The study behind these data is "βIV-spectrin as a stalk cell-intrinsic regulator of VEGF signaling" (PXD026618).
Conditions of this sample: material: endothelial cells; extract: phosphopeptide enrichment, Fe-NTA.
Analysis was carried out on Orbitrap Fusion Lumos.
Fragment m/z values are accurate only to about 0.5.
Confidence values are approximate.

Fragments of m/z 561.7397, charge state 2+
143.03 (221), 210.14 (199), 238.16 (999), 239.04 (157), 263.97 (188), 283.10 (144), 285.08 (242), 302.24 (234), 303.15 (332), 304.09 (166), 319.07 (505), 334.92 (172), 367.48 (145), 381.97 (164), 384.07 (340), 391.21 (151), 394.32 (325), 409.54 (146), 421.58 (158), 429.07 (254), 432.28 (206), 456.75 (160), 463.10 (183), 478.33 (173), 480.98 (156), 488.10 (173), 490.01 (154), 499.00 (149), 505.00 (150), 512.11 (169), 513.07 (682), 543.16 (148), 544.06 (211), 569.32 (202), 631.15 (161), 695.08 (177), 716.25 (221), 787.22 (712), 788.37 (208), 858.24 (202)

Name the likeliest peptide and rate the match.
S[Phospho]PAAFHEQR, probability 0.99

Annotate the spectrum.
y2+ +QR at 303.15 | y3+ +E at 432.28 | y4+ +H at 569.32 | y5+ +F at 716.25 | y6+ +A at 787.22 | y6++ at 394.32 | y7+ +A at 858.24 | y8++ +P at 478.33 | b3-H3PO4+ at 238.16 | y2-H2O+ or y4++ at 285.08 | prec-H3PO4++ at 513.07 | y6+ isotope at 788.37

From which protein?
Myocardin-related transcription factor A (Mrtfa, Q8K4J6), residues 41 to 49.

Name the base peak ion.
The signal at m/z 238.16 is annotated b3-H3PO4+: the first 3 residues (SPA), charge 1+ after loss of phosphoric acid.